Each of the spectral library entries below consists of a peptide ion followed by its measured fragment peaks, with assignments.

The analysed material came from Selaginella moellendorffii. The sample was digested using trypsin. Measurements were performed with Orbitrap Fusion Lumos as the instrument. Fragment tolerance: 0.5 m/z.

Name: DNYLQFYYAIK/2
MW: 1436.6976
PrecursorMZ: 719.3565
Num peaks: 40
230.23 7 b2
393.32 27 b3
461.39 6
489.36 6 b4-NH3
494.49 18 y4
506.45 20 b4
582.54 7
605.13 12 y9++
606.15 6
634.52 10 b5
657.61 20 y5
658.53 6 y5 isotope
687.78 5
702.12 21
710.73 17 prec-H2O++
728.58 6
764.53 6 b6-NH3
781.62 8 b6
804.71 56 y6
805.68 19 y6 isotope
856.64 14
915.76 5 y7-NH3
927.64 9 b7-NH3
932.73 100 y7
933.68 34 y7 isotope
944.68 9 b7
969.75 16
1045.86 60 y8
1046.83 24 y8 isotope
1082.83 10
1090.70 5 b8-NH3
1107.77 7 b8
1178.79 7 b9
1208.89 19 y9
1209.92 10 y9 isotope
1210.86 18
1211.94 7
1274.88 8 b10-NH3
1291.88 26 b10
1292.84 16 b10 isotope
Est. probability: 99%

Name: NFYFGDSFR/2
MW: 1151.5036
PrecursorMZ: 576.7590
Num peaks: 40
217.11 2
234.19 12 a2
262.12 15 b2
263.10 2
408.30 2 b3-NH3
409.34 9 y3
424.34 3
425.33 33 b3
426.31 6 b3 isotope
446.47 2 y7++
460.39 3
470.51 2
511.38 9
512.39 5
520.05 5 y8++
524.42 3 y4
530.39 4
537.51 4
544.41 4 a4
554.51 2 b4-H2O
555.36 3 b4-NH3
559.47 11
564.36 2 y5-NH3
568.23 28
568.95 6
617.48 3
624.51 11
643.63 6
728.53 60 y6
729.53 21 y6 isotope
730.54 3
737.59 3
743.33 13
744.27 8
838.71 3
891.62 100 y7
892.60 42 y7 isotope
939.71 10
1048.72 4
1049.66 2
Est. probability: 99%

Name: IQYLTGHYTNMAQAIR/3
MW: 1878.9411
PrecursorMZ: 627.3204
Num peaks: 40
242.17 4 b2
405.31 2 b3
487.42 3 y4
526.08 2
532.48 4
533.44 4
534.66 2
535.56 2
539.62 2
558.51 4 y5
584.03 3
596.38 2 b10++
598.43 3
599.73 6
600.69 4
616.09 6
618.23 3
641.13 2
662.12 2 b11++
673.33 7
674.16 5
679.59 2
680.57 2
682.10 9 y12++
689.37 3 y6
738.76 13 y13++
797.39 3
803.66 4 y7
810.92 4
811.76 9
815.50 3
820.28 100 y14++
821.06 16
821.77 2
839.78 2
841.62 4
842.65 2
875.82 5
884.33 6 y15++
928.61 4
Est. probability: 99%

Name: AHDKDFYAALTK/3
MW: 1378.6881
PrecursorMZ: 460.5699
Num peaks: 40
343.57 19
357.87 21 b6++
389.45 23
390.39 12
421.91 31
425.54 61
432.51 36 y4
433.54 26
437.24 72 y11+++
439.43 38 b7++
442.08 36
443.22 32
448.88 43
449.48 31
451.15 100
452.06 63
454.41 15
488.45 19
489.45 11
494.43 11
497.44 18
503.46 62 y5
504.45 16 y5 isotope
510.57 13 b9++
511.61 13
512.42 16
513.42 11
567.45 13 b5
575.68 19
578.35 30
586.66 85 y10++
625.57 12
655.31 19 y11++
666.56 24 y6
676.55 19
677.53 16
691.55 21
717.58 14
718.54 18
768.60 13
Est. probability: 99%